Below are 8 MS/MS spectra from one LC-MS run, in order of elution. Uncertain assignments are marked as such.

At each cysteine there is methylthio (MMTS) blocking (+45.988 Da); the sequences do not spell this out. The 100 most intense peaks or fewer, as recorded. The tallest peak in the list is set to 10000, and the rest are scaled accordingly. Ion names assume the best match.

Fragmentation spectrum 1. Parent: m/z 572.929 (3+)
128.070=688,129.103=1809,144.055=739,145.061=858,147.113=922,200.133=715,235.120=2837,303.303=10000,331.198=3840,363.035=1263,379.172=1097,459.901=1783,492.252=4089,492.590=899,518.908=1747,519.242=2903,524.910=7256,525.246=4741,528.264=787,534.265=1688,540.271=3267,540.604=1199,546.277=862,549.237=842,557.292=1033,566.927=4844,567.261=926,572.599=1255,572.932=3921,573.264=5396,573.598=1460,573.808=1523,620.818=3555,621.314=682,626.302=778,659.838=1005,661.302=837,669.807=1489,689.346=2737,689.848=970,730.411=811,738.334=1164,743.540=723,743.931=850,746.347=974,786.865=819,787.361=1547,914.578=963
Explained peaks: 129.103 -> y1-H2O, 145.061 -> b2, 147.113 -> y1, 331.198 -> y3, 379.172 -> b4, 524.910 -> y14+++, 525.246 -> y14+++ 13C, 540.271 -> precursor-H3PO4+++, 540.604 -> precursor-H3PO4+++ 13C, 557.292 -> y5, 566.927 -> precursor-H2O+++, 567.261 -> precursor-H2O+++ 13C, 572.932 -> precursor+++, 573.264 -> precursor+++ 13C, 573.598 -> precursor+++ 13C2, 620.818 -> y12-H3PO4++, 661.302 -> y12-NH3++, 669.807 -> y12++, 689.346 -> y13-H3PO4++, 689.848 -> y13-H3PO4++ 13C, 738.334 -> y13++, 786.865 -> y14++, 787.361 -> y14++ 13C
Leading candidate: GSPHSEGGKRS(ph)PEPSK
Reliability: moderate
Lower-ranked matches: GSPHS(ph)EGGKRSPEPSK (very low)

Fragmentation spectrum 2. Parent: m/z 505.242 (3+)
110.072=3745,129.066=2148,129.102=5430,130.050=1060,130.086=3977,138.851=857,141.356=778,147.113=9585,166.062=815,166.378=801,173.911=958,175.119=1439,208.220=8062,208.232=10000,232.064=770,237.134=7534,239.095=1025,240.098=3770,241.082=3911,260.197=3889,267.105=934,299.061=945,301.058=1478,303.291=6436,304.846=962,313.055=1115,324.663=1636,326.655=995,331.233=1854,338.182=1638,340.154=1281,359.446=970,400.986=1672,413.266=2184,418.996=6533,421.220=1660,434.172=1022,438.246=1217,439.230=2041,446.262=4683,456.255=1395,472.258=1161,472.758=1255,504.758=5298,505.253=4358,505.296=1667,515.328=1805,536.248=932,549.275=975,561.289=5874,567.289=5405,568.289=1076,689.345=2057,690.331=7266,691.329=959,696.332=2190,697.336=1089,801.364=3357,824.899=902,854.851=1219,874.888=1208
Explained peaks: 110.072 -> imm H, 129.102 -> y1-H2O, 130.086 -> y1-NH3, 147.113 -> y1, 237.134 -> b2, 260.197 -> y2, 331.233 -> y3, 338.182 -> b3, 340.154 -> b6-NH3++, 421.220 -> b4-H2O, 439.230 -> b4, 446.262 -> y4, 549.275 -> b5-H2O, 561.289 -> y5, 567.289 -> b5, 568.289 -> b5 13C, 690.331 -> y6, 691.329 -> y6 13C, 696.332 -> b6, 697.336 -> b6 13C, 801.364 -> y7-NH3
Leading candidate: VHTTQEQEDN(deam)AIK
Reliability: very high
Lower-ranked matches: n/a

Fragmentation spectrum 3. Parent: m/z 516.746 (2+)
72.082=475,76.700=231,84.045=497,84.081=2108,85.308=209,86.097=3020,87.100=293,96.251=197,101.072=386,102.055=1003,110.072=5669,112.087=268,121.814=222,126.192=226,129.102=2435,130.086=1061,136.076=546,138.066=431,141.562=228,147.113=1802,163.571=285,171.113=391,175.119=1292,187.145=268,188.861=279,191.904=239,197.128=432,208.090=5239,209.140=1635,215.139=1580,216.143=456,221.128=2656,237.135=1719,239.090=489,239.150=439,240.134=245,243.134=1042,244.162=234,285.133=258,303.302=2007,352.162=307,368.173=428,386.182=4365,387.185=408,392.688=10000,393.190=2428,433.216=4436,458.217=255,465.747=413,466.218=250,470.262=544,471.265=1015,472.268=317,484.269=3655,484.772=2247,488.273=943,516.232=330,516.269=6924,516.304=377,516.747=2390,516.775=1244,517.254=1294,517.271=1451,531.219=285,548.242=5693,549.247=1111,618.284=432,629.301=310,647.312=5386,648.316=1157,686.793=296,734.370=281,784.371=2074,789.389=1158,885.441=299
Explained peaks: 72.082 -> imm V, 110.072 -> imm H, 112.087 -> imm R-NH3, 175.119 -> y1, 209.140 -> internal HV-CO, 221.128 -> a2, 237.135 -> internal HV, 285.133 -> internal FH, 352.162 -> internal HVN(deam), 368.173 -> b3-H2O, 386.182 -> b3, 387.185 -> b3 13C, 392.688 -> y7++, 393.190 -> y7++ 13C, 433.216 -> y4, 466.218 -> y8++, 516.747 -> precursor++, 531.219 -> y5-NH3, 548.242 -> y5, 549.247 -> y5 13C, 629.301 -> y6-H2O, 647.312 -> y6, 648.316 -> y6 13C, 784.371 -> y7
Leading candidate: TFHVN(deam)SGNR
Reliability: very high
Lower-ranked matches: n/a

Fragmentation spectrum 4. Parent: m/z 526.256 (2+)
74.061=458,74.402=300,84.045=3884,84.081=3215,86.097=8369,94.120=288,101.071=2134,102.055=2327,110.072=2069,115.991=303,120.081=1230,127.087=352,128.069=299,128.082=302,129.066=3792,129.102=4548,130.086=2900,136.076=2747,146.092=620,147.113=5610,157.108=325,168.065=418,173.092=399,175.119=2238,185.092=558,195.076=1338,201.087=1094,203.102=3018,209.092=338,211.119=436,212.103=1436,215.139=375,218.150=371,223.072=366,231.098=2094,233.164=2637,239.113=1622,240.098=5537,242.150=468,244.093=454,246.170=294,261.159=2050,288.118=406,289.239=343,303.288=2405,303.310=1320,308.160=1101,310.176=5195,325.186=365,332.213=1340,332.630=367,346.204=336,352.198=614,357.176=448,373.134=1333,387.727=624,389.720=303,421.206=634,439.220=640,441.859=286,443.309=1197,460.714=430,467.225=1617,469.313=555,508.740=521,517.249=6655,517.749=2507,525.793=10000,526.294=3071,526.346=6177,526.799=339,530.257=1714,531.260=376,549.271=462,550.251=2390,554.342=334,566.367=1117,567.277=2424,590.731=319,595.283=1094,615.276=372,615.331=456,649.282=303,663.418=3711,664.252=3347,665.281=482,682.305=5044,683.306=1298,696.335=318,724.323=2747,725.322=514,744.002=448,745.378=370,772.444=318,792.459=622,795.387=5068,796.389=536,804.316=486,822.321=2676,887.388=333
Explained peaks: 84.045 -> imm E-H2O, 84.081 -> imm K-NH3, 86.097 -> imm L/I, 101.071 -> a1, 102.055 -> imm E, 129.102 -> y1-H2O, 130.086 -> y1-NH3, 136.076 -> imm Y, 147.113 -> y1, 239.113 -> b2-H2O, 240.098 -> b2-NH3, 242.150 -> internal QL, 244.093 -> internal DQ, 310.176 -> y2, 352.198 -> b3-H2O, 357.176 -> internal QLD, 373.134 -> internal DQE, 421.206 -> y3-H2O, 439.220 -> y3, 467.225 -> b4-H2O, 517.249 -> precursor-H2O++, 517.749 -> precursor-H2O++ 13C, 549.271 -> y4-H2O, 550.251 -> y4-NH3, 567.277 -> y4, 595.283 -> b5-H2O, 665.281 -> y5-NH3, 682.305 -> y5, 683.306 -> y5 13C, 724.323 -> b6-H2O, 725.322 -> b6-H2O 13C, 795.387 -> y6, 796.389 -> y6 13C, 887.388 -> b7-H2O
Leading candidate: QQLDQEYK
Reliability: very high
Lower-ranked matches: n/a

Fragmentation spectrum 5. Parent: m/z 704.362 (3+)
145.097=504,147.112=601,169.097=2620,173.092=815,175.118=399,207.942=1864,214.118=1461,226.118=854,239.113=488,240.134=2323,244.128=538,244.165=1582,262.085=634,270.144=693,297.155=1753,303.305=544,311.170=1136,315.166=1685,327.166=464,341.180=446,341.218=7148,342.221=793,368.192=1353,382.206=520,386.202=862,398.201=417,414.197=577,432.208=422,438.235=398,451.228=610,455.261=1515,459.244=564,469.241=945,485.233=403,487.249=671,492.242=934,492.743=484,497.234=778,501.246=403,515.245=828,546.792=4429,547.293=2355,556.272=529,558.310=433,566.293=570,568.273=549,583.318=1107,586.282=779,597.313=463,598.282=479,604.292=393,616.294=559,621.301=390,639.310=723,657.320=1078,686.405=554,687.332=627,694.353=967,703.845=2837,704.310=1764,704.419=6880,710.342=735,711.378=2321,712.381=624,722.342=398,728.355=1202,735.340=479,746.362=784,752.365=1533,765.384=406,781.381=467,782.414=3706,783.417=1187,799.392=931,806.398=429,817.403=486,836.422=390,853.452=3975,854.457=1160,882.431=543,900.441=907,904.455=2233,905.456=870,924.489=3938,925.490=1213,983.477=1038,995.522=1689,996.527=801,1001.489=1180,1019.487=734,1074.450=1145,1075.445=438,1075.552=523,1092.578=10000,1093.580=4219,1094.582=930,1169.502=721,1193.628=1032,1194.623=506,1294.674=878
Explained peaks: 145.097 -> internal AT-CO, 147.112 -> y1, 169.097 -> internal PA, 173.092 -> internal AT, 214.118 -> b3, 226.118 -> internal AAT-H2O, 240.134 -> internal PAA, 244.128 -> internal AAT, 244.165 -> y2, 270.144 -> internal TPA, 297.155 -> b4-H2O, 311.170 -> internal PAAA, 315.166 -> b4, 341.180 -> internal TPAA, 341.218 -> y3, 342.221 -> y3 13C, 368.192 -> b5-H2O, 382.206 -> internal PAAAA, 386.202 -> b5, 438.235 -> y4-NH3, 455.261 -> y4, 469.241 -> b6-H2O, 487.249 -> b6, 546.792 -> y11++, 547.293 -> y11++ 13C, 556.272 -> b7-H2O, 566.293 -> y5-NH3, 583.318 -> y5, 597.313 -> y12++, 657.320 -> b8-H2O, 694.353 -> y6-NH3, 711.378 -> y6, 712.381 -> y6 13C, 728.355 -> b9-H2O, 746.362 -> b9, 765.384 -> y7-NH3, 782.414 -> y7, 783.417 -> y7 13C, 799.392 -> b10-H2O, 817.403 -> b10, 836.422 -> y8-NH3, 853.452 -> y8, 854.457 -> y8 13C, 900.441 -> b11-H2O, 924.489 -> y9, 925.490 -> y9 13C, 995.522 -> y10, 996.527 -> y10 13C, 1001.489 -> b12-H2O, 1075.552 -> y11-NH3, 1092.578 -> y11, 1093.580 -> y11 13C, 1094.582 -> y11 13C2, 1193.628 -> y12, 1194.623 -> y12 13C, 1294.674 -> y13
Leading candidate: AAATATSTAATTPAAAAQQNPPK
Reliability: very high
Lower-ranked matches: n/a

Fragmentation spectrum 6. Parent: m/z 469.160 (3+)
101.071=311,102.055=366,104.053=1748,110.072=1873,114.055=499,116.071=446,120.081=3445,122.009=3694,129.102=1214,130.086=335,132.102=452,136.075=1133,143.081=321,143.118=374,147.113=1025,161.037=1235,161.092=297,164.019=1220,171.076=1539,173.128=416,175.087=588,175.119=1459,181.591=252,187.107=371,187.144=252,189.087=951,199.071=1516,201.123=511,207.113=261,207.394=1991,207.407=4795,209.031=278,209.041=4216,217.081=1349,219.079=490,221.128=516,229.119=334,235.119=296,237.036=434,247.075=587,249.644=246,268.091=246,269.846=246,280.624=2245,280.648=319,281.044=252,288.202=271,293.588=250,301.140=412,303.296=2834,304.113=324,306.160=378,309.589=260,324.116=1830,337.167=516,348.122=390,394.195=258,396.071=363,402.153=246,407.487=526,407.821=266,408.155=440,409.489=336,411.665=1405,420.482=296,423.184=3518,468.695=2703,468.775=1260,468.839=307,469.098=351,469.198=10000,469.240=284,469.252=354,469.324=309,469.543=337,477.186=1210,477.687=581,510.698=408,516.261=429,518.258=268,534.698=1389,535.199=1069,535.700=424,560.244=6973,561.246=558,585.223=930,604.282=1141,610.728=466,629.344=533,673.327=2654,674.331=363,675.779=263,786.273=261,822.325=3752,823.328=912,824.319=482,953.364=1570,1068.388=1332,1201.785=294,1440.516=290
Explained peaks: 104.053 -> imm M, 110.072 -> imm H, 122.009 -> a1, 161.092 -> internal ST-CO, 171.076 -> internal ST-H2O, 175.119 -> y1, 189.087 -> internal ST, 199.071 -> internal TD-H2O, 209.041 -> a2, 217.081 -> internal TD, 219.079 -> internal DM-CO, 237.036 -> b2, 247.075 -> internal DM, 280.624 -> y4++, 281.044 -> internal MC, 304.113 -> internal STD, 324.116 -> y2, 337.167 -> y5++, 348.122 -> internal TDM, 396.071 -> internal DMC, 411.665 -> y6++, 423.184 -> y3, 477.186 -> y7++, 477.687 -> y7++ 13C, 534.698 -> y8++, 535.199 -> y8++ 13C, 535.700 -> y8++ 13C2, 560.244 -> y4, 561.246 -> y4 13C, 585.223 -> y9++, 673.327 -> y5, 674.331 -> y5 13C, 822.325 -> y6, 823.328 -> y6 13C, 953.364 -> y7, 1068.388 -> y8
Leading candidate: CSTDMCIHVCR
Reliability: very high
Lower-ranked matches: n/a

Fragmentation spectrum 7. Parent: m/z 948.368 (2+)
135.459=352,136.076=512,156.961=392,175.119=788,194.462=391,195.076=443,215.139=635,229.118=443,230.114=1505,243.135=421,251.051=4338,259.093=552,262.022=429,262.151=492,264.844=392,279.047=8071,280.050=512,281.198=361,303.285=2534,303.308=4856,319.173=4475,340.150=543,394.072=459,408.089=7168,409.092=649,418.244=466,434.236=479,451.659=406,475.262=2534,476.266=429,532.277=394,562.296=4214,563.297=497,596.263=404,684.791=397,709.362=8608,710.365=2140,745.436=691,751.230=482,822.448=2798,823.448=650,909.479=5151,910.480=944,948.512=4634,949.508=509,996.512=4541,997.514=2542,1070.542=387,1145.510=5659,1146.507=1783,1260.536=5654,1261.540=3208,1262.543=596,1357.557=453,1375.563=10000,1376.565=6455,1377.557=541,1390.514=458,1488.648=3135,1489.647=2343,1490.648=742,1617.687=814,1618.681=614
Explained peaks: 175.119 -> y1, 215.139 -> internal EL-CO, 229.118 -> internal LD, 243.135 -> internal EL, 251.051 -> a2, 259.093 -> internal EE, 262.151 -> y2, 279.047 -> b2, 280.050 -> b2 13C, 319.173 -> y3, 408.089 -> b3, 409.092 -> b3 13C, 418.244 -> y4, 475.262 -> y5, 476.266 -> y5 13C, 562.296 -> y6, 563.297 -> y6 13C, 709.362 -> y7, 710.365 -> y7 13C, 751.230 -> b6, 822.448 -> y8, 823.448 -> y8 13C, 909.479 -> y9, 910.480 -> y9 13C, 996.512 -> y10, 997.514 -> y10 13C, 1145.510 -> y11, 1146.507 -> y11 13C, 1260.536 -> y12, 1261.540 -> y12 13C, 1262.543 -> y12 13C2, 1357.557 -> y13-H2O, 1375.563 -> y13, 1376.565 -> y13 13C, 1488.648 -> y14, 1489.647 -> y14 13C, 1490.648 -> y14 13C2, 1617.687 -> y15, 1618.681 -> y15 13C
Leading candidate: CEELDDCSSIFSGVGSR
Reliability: very high
Lower-ranked matches: n/a

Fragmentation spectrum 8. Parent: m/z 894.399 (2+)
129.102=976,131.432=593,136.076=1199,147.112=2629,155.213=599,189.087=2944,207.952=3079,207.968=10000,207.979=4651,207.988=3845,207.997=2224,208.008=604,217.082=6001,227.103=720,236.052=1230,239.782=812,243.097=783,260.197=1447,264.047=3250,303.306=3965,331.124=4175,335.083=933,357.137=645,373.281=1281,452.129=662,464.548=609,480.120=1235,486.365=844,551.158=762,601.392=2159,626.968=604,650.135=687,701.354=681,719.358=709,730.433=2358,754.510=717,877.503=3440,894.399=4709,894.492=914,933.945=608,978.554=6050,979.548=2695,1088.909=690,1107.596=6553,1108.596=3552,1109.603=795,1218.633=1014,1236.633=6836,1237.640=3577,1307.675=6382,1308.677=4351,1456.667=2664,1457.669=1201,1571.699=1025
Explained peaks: 129.102 -> y1-H2O, 147.112 -> y1, 189.087 -> a2, 217.082 -> b2, 236.052 -> internal NC-CO, 260.197 -> y2, 264.047 -> internal NC, 331.124 -> b3, 335.083 -> internal NCA, 373.281 -> y3, 452.129 -> a4, 480.120 -> b4, 486.365 -> y4, 551.158 -> b5, 601.392 -> y5, 730.433 -> y6, 877.503 -> y7, 978.554 -> y8, 1107.596 -> y9, 1108.596 -> y9 13C, 1109.603 -> y9 13C2, 1218.633 -> y10-H2O, 1236.633 -> y10, 1237.640 -> y10 13C, 1307.675 -> y11, 1308.677 -> y11 13C, 1456.667 -> y12, 1457.669 -> y12 13C
Leading candidate: SENCAEETFEDLLLK with an M+1 precursor
Reliability: very high
Lower-ranked matches: n/a

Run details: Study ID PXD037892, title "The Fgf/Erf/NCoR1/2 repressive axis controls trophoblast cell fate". Derived from Mus musculus. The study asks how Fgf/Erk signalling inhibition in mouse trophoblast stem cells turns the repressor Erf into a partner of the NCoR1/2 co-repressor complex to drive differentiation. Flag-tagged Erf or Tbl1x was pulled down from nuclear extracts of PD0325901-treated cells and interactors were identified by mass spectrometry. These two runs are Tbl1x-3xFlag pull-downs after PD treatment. Recorded for this sample: strain: TSGFP trophoblast stem cell line; material: trophoblast stem cells; genotype: Tbl1x-3xFlag overexpression; treatment: PD0325901; dose: 3 µM; extract: anti-FLAG co-immunoprecipitation of nuclear extract, on-bead digest; method: Q Exactive HF. Digested with trypsin. Fragmentation type: HCD.